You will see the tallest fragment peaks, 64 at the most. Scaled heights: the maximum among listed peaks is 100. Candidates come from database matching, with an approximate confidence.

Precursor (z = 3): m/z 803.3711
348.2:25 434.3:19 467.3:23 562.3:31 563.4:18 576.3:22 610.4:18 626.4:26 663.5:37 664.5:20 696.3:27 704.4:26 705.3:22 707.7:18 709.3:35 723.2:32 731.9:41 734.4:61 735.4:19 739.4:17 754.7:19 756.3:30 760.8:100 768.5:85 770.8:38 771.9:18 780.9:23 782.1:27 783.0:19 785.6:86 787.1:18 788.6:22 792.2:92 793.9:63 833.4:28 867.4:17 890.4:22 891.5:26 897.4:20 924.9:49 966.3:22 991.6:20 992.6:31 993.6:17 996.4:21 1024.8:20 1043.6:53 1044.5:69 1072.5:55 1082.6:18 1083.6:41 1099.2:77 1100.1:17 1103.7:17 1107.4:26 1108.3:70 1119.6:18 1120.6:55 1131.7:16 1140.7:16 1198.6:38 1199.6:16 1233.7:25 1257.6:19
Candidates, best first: {"H[Carbamidomethyl]QGVMVGMGQKDSYVGDEAQSK": 0.40, "[Carbamidomethyl]-HQGVMVGMGQKDSYVGDEAQSK": 0.35, "HQGVM[Carbamidomethyl]VGMGQKDSYVGDEAQSK": 0.10}
Localization is not certain.
Identified fragments, taking the likeliest candidate:
- y5, 562.3
- y7 +GD, 734.4
- y8 +V, 833.4
- y9 +Y, 996.4
- y10 +S, 1083.6
- y11 +D, 1198.6
- y14++ +GQK, 756.3
- y20++, 1043.6
- y20+++, 696.3
- y21++ +Q, 1107.4
- b5, 610.4
- b6 +V, 709.3
- b8 +GM, 897.4
- b10 +GQ, 1082.6
- b12++ +KD, 663.5
- b14++ +SY, 788.6
- b21++, 1131.7
- y7 13C, 735.4
- y11 13C, 1199.6

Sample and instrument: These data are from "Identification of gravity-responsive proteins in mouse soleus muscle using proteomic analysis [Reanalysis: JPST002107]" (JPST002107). The sample was taken from Mus musculus. Conditions of this sample: strain: C57BL/6J; material: soleus muscle; treatment: hypergravity. Protease for the digest: trypsin. Analysis was carried out on LTQ Orbitrap Elite. Fragment masses are of low resolution, good to about 0.5 m/z.